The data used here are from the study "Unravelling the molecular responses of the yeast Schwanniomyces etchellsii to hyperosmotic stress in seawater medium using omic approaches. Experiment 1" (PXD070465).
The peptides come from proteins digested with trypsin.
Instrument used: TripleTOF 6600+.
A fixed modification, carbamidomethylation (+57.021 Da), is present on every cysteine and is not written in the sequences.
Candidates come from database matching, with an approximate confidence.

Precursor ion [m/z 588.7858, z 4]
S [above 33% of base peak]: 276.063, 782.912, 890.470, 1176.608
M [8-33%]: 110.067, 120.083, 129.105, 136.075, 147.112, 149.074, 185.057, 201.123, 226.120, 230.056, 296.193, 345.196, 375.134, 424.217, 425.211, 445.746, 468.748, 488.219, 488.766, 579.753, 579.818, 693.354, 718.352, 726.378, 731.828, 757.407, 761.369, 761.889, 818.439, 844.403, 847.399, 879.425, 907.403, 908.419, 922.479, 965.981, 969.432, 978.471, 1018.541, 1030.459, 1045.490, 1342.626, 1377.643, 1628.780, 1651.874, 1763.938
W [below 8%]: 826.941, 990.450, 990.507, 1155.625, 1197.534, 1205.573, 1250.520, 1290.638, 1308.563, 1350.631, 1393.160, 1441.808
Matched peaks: y1+ = 147.112, y3+ = 424.217, y7+ = 890.470, y7++ = 445.746, y9+ = 1018.541, y15+ = 1628.780, b2+ = 276.063, b3+ = 375.134, b4+ = 488.219, b9+ = 969.432, b11+ = 1197.534, b14++ = 731.828, b16++ = 844.403, b17++ = 908.419, int APQQ = 425.211, Y immonium = 136.075
Best hit: CDVIVHSASPMHGAPQQIYNK (near certain, 99%)
Modifications: only the fixed ones | Elemental formula: C101H158N30O31S2 | Calculated mass: 2351.1151 Da | Precursor error: -0.4 ppm | Intensity explained: 32% | Cleavages seen: 12 of 20 | Observed mass: 2351.114 Da | Stretches of unproven order: C1-D2, V5-H6, S7-S9, P10-M11, G13-A14, P15-Q16, Y19-N20